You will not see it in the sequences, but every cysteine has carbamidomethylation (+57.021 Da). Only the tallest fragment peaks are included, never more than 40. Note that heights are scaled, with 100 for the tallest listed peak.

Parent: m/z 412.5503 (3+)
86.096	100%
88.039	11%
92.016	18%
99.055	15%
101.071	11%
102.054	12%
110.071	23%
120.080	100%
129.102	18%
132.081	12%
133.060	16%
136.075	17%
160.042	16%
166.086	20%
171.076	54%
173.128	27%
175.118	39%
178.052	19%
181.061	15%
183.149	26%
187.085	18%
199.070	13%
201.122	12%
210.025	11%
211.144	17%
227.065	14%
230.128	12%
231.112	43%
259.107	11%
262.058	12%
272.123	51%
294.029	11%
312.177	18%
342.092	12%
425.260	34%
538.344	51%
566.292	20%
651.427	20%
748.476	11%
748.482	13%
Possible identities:
  EDDQPLLIHR, confident
Modifications: none; Precursor error: -1.2 ppm; Bonds covered: 6 of 9; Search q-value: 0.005; Protein: Piwi-like protein 2 (Piwil2, Q8CDG1); Protein positions: 464-473; Taxon: Mus musculus; Neutral mass: 1234.629 Da; Order taken from the database: E1-Q4
Peak annotations: 86.096 immonium L/I, 88.039 immonium D, 101.071 immonium Q, 102.054 a1, 110.071 immonium H, 175.118 y1, 227.065 b2-H2O, 312.177 y2, 342.092 b3-H2O, 425.260 y3, 538.344 y4, 651.427 y5, 748.482 y6

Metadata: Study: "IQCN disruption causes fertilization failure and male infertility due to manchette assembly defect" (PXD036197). In terms of species, the sample is from Mus musculus. Sample details: strain: C57BL/6J; material: testis; time: 8 weeks of age; extract: calmodulin immunoprecipitation eluate. Enzyme: trypsin. The data come from Q Exactive HF. The software merged each recognised isotope cluster into one peak at charge 1.